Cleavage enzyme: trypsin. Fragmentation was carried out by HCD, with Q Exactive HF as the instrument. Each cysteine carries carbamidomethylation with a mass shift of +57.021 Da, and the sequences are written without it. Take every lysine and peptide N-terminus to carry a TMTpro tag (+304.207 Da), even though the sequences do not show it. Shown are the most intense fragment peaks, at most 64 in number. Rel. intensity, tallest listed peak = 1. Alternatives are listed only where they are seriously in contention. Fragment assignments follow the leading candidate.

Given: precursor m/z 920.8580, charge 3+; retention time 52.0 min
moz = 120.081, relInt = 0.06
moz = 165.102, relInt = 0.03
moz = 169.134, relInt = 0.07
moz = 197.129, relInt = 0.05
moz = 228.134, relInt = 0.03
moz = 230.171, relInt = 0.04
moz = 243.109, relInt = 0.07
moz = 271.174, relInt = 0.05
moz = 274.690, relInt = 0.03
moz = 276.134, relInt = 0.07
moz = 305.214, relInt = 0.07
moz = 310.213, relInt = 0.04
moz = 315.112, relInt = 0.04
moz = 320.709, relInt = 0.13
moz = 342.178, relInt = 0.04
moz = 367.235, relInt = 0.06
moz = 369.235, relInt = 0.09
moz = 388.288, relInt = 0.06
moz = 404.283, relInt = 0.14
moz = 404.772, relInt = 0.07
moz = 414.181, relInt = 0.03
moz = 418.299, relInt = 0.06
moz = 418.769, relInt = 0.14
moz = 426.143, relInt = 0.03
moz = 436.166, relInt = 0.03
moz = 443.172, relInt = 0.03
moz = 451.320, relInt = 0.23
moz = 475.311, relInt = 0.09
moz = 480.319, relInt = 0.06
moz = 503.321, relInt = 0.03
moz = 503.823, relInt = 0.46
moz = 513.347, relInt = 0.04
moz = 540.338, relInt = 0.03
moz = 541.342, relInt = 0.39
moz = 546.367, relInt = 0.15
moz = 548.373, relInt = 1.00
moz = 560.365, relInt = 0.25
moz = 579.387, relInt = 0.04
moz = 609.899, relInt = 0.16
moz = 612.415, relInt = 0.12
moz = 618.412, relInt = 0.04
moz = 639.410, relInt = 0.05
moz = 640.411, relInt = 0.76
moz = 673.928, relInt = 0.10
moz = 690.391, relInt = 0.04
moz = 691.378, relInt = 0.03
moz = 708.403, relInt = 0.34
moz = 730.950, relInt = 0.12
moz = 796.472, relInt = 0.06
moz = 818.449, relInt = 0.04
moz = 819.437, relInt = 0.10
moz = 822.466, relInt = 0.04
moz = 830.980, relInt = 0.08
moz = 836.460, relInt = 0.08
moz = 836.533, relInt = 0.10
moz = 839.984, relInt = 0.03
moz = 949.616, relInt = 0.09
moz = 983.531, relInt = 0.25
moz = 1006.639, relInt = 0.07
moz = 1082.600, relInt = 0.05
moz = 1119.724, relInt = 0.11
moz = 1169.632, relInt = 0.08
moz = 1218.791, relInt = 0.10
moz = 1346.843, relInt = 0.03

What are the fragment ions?
548.373 y2; 640.411 b3; 503.823 b7²⁺; 541.342 b2; 708.403 y3; 983.531 y5; 560.365 b8²⁺; 451.320 y1; 609.899 b9²⁺; 418.769 b5²⁺; 404.283 b1; 320.709 b3²⁺; 730.950 b11²⁺; 612.415 a3; 1119.724 b8; 673.928 b10²⁺; 836.533 b5; 1218.791 b9; 819.437 y4-NH3; 369.235 b4²⁺; 949.616 b6; 475.311 b6²⁺; 836.460 y4; 830.980 b13-H2O²⁺; 1169.632 y7; 305.214 cleaved tag; 243.109 internal-QN; 1006.639 b7; 169.134 internal-VP-CO; 276.134 internal-FQ; 367.235 internal-PVLG; 480.319 internal-PVLGL; 796.472 b12²⁺; 120.081 immonium F; 197.129 internal-VP; 1082.600 y6; 271.174 b2²⁺; 579.387 internal-PVLGLV; 310.213 internal-PVL; 513.347 a2; 818.449 y4-H2O; 342.178 internal-VQN; 690.391 y3-H2O; 691.378 y3-NH3; 228.134 internal-VQ; 274.690 y2²⁺; 839.984 b13²⁺; 436.166 internal-FQC; 1346.843 b10

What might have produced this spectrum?
VHVPVLGLVQNMSVFQCPK (prob. 0.99)

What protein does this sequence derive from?
Iron-sulfur cluster transfer protein NUBPL (NUBPL, Q8TB37), residues 228 to 246.

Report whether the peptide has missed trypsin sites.
None.